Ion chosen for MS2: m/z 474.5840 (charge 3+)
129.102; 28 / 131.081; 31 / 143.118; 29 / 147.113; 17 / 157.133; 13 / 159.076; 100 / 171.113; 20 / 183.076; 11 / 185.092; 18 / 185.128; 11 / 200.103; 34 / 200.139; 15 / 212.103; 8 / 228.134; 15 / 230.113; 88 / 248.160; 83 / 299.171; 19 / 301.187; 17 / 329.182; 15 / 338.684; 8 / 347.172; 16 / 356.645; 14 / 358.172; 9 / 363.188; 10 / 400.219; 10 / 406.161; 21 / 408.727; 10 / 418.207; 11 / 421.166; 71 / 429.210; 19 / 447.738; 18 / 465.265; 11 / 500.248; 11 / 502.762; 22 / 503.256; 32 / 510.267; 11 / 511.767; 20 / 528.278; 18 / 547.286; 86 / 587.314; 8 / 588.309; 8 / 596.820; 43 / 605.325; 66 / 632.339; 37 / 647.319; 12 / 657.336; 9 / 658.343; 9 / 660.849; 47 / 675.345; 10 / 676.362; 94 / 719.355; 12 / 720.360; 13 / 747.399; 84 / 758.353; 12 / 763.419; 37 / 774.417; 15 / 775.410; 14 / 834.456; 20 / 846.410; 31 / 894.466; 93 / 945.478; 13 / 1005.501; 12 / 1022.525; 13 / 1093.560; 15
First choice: TGAVAQFAAGGKDTK (prob. 0.99)
PTMs: none; Precursor error: -0.6 ppm; Bond coverage: 12 of 14; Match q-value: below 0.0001; From protein: Pyruvate:ferredoxin oxidoreductase (nifJ, A0A3E2VL12); Protein positions: 1015-1029; Precursor neutral mass: 1420.730 Da; Residues the ladder does not order: G10-K12
What each peak is:
129.102: y1-H2O
131.081: a2
143.118: internal AV-CO
147.113: y1
159.076: b2
171.113: internal AV
200.103: internal AQ
212.103: b3-H2O
228.134: internal GAV
230.113: b3
248.160: y2
299.171: internal VAQ
301.187: a4
329.182: b4
338.684: y7 2+
347.172: internal AQF
358.172: internal GGKD
363.188: y3
400.219: b5
418.207: internal AQFA
447.738: y9 2+
502.762: y10-H2O 2+
503.256: y10-NH3 2+
510.267: b6-H2O
511.767: y10 2+
528.278: b6
547.286: y11 2+
587.314: y6-H2O
596.820: y12 2+
605.325: y6
632.339: y13 2+
657.336: b7-H2O
660.849: y14 2+
675.345: b7
676.362: y7
747.399: y8
894.466: y9
1005.501: y10-NH3
1022.525: y10
1093.560: y11

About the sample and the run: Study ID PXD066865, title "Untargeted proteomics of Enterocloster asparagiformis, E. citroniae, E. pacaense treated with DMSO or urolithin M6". The sample: material: cell lysate; treatment: vehicle (DMSO); time: 4 h. Digestion enzyme: trypsin. Analysis was carried out on Orbitrap Fusion.